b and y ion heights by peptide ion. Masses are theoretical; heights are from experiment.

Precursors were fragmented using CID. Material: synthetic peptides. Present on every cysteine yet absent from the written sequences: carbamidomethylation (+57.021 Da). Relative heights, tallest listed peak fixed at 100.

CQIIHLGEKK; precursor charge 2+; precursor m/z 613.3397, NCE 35
275.208 36 y2
289.096 55 b2
356.211 5 y6(2+)
383.207 1 b6(2+)
402.181 63 b3
404.250 5 y3
411.718 4 b7(2+)
412.753 3 y7(2+)
461.272 40 y4
469.295 6 y8(2+)
476.239 5 b8(2+)
515.265 22 b4
533.324 7 y9(2+)
540.287 36 b9(2+)
574.356 47 y5
652.324 23 b5
711.415 91 y6
765.408 42 b6
822.429 11 b7
824.499 100 y7
937.583 81 y8
951.472 92 b8
1065.641 1 y9
1079.567 54 b9

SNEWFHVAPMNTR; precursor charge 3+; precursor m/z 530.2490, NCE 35
175.119 1 y1
195.608 1 y3(2+)
202.082 11 b2
261.129 1 y4(2+)
276.167 1 y2
309.655 37 y5(2+)
331.125 8 b3
345.174 3 y6(2+)
390.210 7 y3
394.708 1 y7(2+)
401.169 3 b6(2+)
450.704 5 b7(2+)
463.237 32 y8(2+)
486.222 37 b8(2+)
517.204 5 b4
521.250 11 y4
534.749 1 b9(2+)
536.771 21 y9(2+)
600.269 2 b10(2+)
618.303 100 y5
629.811 40 y10(2+)
657.290 1 b11(2+)
664.273 2 b5
689.340 14 y6
694.332 75 y11(2+)
707.814 1 b12(2+)
751.354 7 y12(2+)
788.408 7 y7
801.331 2 b6
900.400 2 b7
925.467 1 y8
971.437 9 b8
1068.490 1 b9
1072.536 1 y9
1199.530 1 b10

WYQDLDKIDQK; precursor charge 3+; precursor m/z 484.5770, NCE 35
138.089 1 y2(2+)
147.113 1 y1
195.603 1 y3(2+)
252.145 1 y4(2+)
275.171 64 y2
316.192 9 y5(2+)
350.150 15 b2
373.706 6 y6(2+)
390.198 15 y3
430.248 36 y7(2+)
475.224 12 b7(2+)
487.761 5 y8(2+)
503.282 7 y4
531.766 2 b8(2+)
551.791 56 y9(2+)
589.280 83 b9(2+)
593.235 6 b4
631.377 3 y5
633.322 100 y10(2+)
653.309 9 b10(2+)
706.320 1 b5
746.404 2 y6
821.346 4 b6
859.488 1 y7
949.441 2 b7
974.515 1 y8
1062.526 1 b8
1177.552 1 b9

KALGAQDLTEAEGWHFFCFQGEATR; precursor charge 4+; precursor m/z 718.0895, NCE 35
221.145 1 b5(2+)
267.138 1 y5(2+)
276.167 10 y2
285.174 1 b6(2+)
313.223 2 b3
331.167 3 y6(2+)
347.204 10 y3
370.245 1 b4
399.229 2 b8(2+)
404.701 7 y7(2+)
441.282 5 b5
449.753 7 b9(2+)
467.212 1 y11(3+)
476.246 15 y4
484.716 8 y8(2+)
514.275 7 b10(2+)
529.238 2 y12(3+)
533.268 100 y5
536.599 3 b15(3+)
548.245 2 y13(3+)
549.793 15 b11(2+)
558.251 5 y9(2+)
569.341 4 b6
585.621 4 b16(3+)
591.260 6 y14(3+)
614.314 26 b12(2+)
634.644 15 b17(3+)
642.825 7 b13(2+)
657.953 13 y16(3+)
661.326 30 y6
684.367 7 b7
687.988 27 b18(3+)
691.635 19 y17(3+)
700.314 28 y11(2+)
729.330 1 y18(3+)
735.865 7 b14(2+)
737.011 18 b19(3+)
767.672 3 y19(3+)
793.354 13 y12(2+)
797.452 12 b8
798.704 46 b21(3+)
804.394 13 b15(2+)
808.395 19 y7
810.359 5 y20(3+)
821.865 42 y13(2+)
834.038 4 y21(3+)
853.045 3 y22(3+)
865.397 14 b23(3+)
877.928 31 b16(2+)
886.386 29 y14(2+)
890.740 3 y23(3+)
898.499 12 b9
914.419 8 y24(3+)
921.904 29 y15(2+)
951.463 92 b17(2+)
968.425 11 y8
986.426 43 y16(2+)
1027.542 7 b10
1031.478 91 b18(2+)
1036.950 16 y17(2+)
1093.492 1 y18(2+)
1098.579 2 b11
1105.012 19 b19(2+)
1115.494 1 y9
1151.005 1 y19(2+)
1169.042 4 b20(2+)
1197.552 1 b21(2+)
1215.034 1 y20(2+)
1227.622 1 b12
1250.553 1 y21(2+)
1262.562 1 y10
1284.643 1 b13
1297.592 1 b23(2+)
1335.606 1 y23(2+)
1348.116 1 b24(2+)
1399.621 1 y11

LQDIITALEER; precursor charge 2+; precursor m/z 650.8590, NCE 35
242.150 23 b2
304.162 10 y2
309.166 1 y5(2+)
357.177 34 b3
416.232 1 y7(2+)
433.204 27 y3
470.261 31 b4
530.288 1 y9(2+)
546.288 28 y4
583.345 24 b5
594.317 7 y10(2+)
617.325 31 y5
684.393 7 b6
718.373 95 y6
755.430 10 b7
831.457 96 y7
868.514 9 b8
944.541 21 y8
997.556 5 b9
1059.568 100 y9
1126.599 2 b10
1187.627 1 y10

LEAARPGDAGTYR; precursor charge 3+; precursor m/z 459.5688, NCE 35
175.119 1 y1
220.119 1 y3(2+)
243.134 19 b2
248.629 1 y4(2+)
271.158 1 b5(2+)
284.148 1 y5(2+)
314.171 2 b3
319.685 1 b6(2+)
338.182 1 y2
348.195 1 b7(2+)
385.208 1 b4
405.709 1 b8(2+)
418.698 1 y8(2+)
439.230 1 y3
441.227 2 b9(2+)
469.738 1 b10(2+)
496.251 3 y4
496.749 3 y9(2+)
532.268 8 y10(2+)
541.309 1 b5
567.786 100 y11(2+)
601.794 1 b12(2+)
632.307 13 y12(2+)
638.362 1 b6
682.315 1 y6
695.383 1 b7
739.337 1 y7
810.410 1 b8
836.390 1 y8
938.469 1 b10

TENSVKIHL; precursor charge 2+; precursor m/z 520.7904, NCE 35
231.098 40 b2
269.161 18 y2
305.208 1 y5(2+)
330.172 1 b6(2+)
345.140 7 b3
348.724 2 y6(2+)
382.245 12 y3
405.745 89 y7(2+)
432.173 12 b4
455.243 100 b8(2+)
470.267 8 y8(2+)
510.340 27 y4
531.241 4 b5
609.408 17 y5
659.336 3 b6
696.440 23 y6
772.420 18 b7
810.483 59 y7
909.479 4 b8
939.526 1 y8

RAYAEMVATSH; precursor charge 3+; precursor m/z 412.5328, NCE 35
122.058 1 y2(2+)
156.077 77 y1
196.108 1 b3(2+)
208.100 5 y4(2+)
228.146 54 b2
243.109 19 y2
257.635 41 y5(2+)
296.148 16 b5(2+)
323.155 39 y6(2+)
344.156 46 y3
361.668 59 b6(2+)
387.676 5 y7(2+)
391.209 14 b3
415.194 1 y4
423.195 2 y8(2+)
446.721 53 b8(2+)
462.246 12 b4
497.245 33 b9(2+)
514.262 43 y5
540.245 16 y10(2+)
540.761 9 b10(2+)
591.289 72 b5
645.302 10 y6
722.329 100 b6
774.345 1 y7
821.397 5 b7
892.435 1 b8